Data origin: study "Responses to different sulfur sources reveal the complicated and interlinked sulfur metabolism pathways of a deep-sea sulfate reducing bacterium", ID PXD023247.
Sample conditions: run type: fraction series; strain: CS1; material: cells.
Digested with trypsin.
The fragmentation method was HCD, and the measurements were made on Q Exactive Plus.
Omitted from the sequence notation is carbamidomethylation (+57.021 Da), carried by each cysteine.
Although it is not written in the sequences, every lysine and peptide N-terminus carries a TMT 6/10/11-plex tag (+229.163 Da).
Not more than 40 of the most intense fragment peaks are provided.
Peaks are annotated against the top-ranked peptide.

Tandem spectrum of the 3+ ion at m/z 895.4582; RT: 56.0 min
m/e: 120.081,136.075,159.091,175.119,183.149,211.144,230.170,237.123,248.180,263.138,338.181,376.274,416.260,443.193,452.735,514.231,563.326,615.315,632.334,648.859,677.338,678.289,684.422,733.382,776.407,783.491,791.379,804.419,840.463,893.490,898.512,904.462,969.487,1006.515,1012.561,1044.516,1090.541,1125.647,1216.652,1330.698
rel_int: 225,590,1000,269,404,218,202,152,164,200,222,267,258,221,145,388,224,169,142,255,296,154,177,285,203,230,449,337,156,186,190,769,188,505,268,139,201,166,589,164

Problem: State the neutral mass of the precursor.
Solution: The m/z less the proton mass (1.00728), all multiplied by 3, is 2683.353 Da.

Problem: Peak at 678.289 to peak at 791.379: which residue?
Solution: Delta = 113.090; match: leucine or isoleucine (L/I) (residue mass 113.084).

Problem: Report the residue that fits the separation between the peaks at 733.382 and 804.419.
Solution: The spacing comes out at 71.037. That corresponds to alanine (A), residue mass 71.037.

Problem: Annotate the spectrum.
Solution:
175.12  y1
416.26  y3
632.33  y5
733.38  y6
804.42  y7
1006.52  y9
1216.65  y11
1330.70  y12
678.29  b4
791.38  b5
904.46  b6
1090.54  b7
840.46  b6-CH4SO
183.15  internal-PI-CO
211.14  internal-PI
136.08  imm(Y)
159.09  imm(W)
230.17  whole tag

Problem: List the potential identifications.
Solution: M(+15.99)DADLLWTYNPITTATTDLQR
Match probability: 0.99
Apparently also in the isolation window: GVLNAVDNINGEIAEAVVGM(+15.99)NAIR/3 at m/z 895.48, with y6 677.34, b5 684.42, y7 776.41, b6 783.49, b7 898.51, b8 1012.56, b9 1125.65